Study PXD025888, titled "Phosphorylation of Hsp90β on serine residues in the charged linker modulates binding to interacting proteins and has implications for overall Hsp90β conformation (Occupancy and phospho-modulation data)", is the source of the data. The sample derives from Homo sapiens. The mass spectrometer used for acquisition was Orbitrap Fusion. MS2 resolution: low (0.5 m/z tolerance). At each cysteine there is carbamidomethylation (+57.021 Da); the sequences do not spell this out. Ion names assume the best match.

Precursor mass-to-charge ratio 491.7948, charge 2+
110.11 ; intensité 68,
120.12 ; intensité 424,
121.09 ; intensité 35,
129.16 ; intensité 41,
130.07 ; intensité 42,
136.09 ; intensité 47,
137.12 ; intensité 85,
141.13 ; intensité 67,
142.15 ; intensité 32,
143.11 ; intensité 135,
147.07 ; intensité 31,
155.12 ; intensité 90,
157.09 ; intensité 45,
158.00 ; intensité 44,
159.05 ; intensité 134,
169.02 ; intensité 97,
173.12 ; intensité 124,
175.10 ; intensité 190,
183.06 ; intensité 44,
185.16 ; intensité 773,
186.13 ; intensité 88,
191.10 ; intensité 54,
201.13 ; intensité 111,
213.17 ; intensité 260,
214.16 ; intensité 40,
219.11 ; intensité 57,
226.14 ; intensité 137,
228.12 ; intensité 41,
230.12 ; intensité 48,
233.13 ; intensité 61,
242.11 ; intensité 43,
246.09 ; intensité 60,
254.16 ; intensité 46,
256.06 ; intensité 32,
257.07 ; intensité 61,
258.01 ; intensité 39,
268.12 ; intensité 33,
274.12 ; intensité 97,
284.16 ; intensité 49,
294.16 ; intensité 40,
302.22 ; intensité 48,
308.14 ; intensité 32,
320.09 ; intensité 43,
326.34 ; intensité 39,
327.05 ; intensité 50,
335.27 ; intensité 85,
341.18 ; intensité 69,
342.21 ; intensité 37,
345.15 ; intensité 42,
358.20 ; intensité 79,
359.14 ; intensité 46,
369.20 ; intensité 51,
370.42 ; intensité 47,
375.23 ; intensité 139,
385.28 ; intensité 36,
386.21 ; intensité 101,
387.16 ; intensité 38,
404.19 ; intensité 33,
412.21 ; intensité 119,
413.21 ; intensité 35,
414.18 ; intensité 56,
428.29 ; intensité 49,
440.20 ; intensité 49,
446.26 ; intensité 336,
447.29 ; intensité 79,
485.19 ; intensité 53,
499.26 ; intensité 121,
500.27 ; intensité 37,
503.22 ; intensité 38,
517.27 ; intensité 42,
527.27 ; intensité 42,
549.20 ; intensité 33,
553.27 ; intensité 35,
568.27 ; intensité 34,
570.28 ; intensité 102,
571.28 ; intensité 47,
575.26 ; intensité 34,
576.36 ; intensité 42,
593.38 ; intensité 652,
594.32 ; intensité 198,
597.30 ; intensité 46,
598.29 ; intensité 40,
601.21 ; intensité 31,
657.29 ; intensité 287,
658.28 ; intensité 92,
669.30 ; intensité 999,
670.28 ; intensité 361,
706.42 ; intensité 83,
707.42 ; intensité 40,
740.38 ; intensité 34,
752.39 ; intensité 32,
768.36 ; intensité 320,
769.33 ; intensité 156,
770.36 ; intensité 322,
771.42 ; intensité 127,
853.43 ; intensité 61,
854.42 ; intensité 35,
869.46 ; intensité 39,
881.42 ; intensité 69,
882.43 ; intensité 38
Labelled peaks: 155.12 is y1, 226.14 is y2, 412.21 is y3, 499.26 is y4, 570.28 is y5, 657.29 is y6, 770.36 is y7, 386.21 is y7^2, 869.46 is y8, 213.17 is b2, 137.12 is y1-H2O, 752.39 is y7-H2O, 308.14 is b3-H2O, 185.16 is a2, 159.05 is Imm-W, 500.27 is y4 iso1, 658.28 is y6 iso1, 771.42 is y7 iso1
Best hit: LVISASWAK[Label:13C(6)15N(2)]
Probability correct: 0.99
Elemental formula: C40[13C]6H75N9[15N]2O12
Error: +1.2 ppm
Backbone bonds with an ion: 8 of 8
Precursor neutral mass: 981.575 Da
Order taken from the database: none